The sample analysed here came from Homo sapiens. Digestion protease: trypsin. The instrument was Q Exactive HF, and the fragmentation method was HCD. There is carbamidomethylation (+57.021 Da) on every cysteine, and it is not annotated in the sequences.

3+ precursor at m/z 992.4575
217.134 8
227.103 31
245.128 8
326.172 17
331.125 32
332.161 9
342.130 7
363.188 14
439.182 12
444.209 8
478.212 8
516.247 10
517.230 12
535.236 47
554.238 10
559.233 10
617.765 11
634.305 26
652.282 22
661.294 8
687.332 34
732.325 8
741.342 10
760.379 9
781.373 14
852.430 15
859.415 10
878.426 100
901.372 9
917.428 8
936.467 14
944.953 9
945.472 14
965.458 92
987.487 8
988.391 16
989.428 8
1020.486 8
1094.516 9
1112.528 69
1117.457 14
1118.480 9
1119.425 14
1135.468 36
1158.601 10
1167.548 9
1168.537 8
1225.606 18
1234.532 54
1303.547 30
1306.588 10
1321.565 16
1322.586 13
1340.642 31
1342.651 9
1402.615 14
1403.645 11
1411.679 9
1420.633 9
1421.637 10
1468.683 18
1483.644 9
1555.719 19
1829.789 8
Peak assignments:
363.188 y3
478.212 y4
535.236 y5
634.305 y6
781.373 y7
878.426 y8
965.458 y9
1112.528 y10
1225.606 y11
1340.642 y12
1411.679 y13
1468.683 y14
1555.719 y15
741.342 b7
901.372 b8
988.391 b9
1135.468 b10
1234.532 b11
617.765 b11^2
1321.565 b12
661.294 b12^2
1420.633 b13
517.230 y5-H2O
1094.516 y10-H2O
1117.457 b10-H2O
559.233 b10-H2O^2
1303.547 b12-H2O
652.282 b12-H2O^2
1402.615 b13-H2O
217.134 internal PF-CO
245.128 internal PF
331.125 internal SGAD
332.161 internal FSP
516.247 internal PFVGD
1421.637 b13 M+1
Best match: ALATSCHCSFVSVSGADLFSPFVGDSEK, probability 99%
Monoisotopic mass: 2974.3477 Da
Error: +1.0 ppm
Bond coverage: 19 of 27
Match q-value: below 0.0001
Precursor neutral mass: 2974.351 Da
Residues whose order the peaks leave open: A1-H7, S26-K28